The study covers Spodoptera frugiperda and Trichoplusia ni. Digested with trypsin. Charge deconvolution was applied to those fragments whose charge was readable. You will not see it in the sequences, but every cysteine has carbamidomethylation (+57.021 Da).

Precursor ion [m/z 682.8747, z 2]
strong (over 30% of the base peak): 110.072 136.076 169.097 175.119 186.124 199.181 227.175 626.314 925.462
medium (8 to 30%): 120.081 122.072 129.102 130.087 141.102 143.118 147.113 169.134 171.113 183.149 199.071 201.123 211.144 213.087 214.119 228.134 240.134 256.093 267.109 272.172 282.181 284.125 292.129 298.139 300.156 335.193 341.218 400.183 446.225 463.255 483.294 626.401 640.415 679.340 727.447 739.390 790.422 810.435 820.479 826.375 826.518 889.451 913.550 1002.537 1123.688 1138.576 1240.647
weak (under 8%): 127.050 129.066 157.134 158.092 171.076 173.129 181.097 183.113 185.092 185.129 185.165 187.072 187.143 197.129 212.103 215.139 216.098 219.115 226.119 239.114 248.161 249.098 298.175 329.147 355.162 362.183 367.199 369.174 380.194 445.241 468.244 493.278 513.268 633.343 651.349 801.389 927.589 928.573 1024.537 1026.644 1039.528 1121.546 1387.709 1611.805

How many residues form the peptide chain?
12 residues in total.

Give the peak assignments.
{"147.113": "y1", "248.161": "y2", "335.193": "y3", "463.255": "y4", "626.314": "y5", "810.435": "y7", "925.462": "y8", "1024.537": "y9", "1138.576": "y10", "227.175": "b2", "341.218": "b3", "129.102": "y1-H2O", "130.087": "y1-NH3", "445.241": "y4-H2O", "446.225": "y4-NH3", "1121.546": "y10-NH3", "199.181": "a2", "300.156": "internal-DAI", "329.147": "internal-NVD", "400.183": "internal-NVDA", "136.076": "imm(Y)"}

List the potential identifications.
LINVDAIYQSTK
Confidence: near certain, 99%
Other possibilities: none close

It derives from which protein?
Uncharacterized protein LOC118276713 (LOC118276713, A0A9R0EQH3, Spodoptera frugiperda), residues 513 to 524.

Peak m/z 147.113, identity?
The identity of the m/z 147.113 peak is y1: the last residue (K), charge 1+.